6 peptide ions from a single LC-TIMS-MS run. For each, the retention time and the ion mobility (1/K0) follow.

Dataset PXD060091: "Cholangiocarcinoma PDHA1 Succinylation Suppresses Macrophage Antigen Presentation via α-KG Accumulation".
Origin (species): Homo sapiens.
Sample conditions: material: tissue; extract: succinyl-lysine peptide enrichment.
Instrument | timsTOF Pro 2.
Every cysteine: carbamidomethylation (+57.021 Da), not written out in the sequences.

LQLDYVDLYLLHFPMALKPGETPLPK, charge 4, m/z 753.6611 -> 1/K0 1.001, RT 58.9 min
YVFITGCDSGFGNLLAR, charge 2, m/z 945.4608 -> 1/K0 1.159, RT 52.0 min
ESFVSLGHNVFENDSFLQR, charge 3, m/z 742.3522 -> 1/K0 0.908, RT 46.9 min
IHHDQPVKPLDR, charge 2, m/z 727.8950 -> 1/K0 0.985, RT 5.8 min
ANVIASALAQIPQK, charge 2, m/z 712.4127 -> 1/K0 1.019, RT 43.6 min
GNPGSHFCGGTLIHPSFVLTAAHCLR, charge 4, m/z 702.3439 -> 1/K0 0.973, RT 38.7 min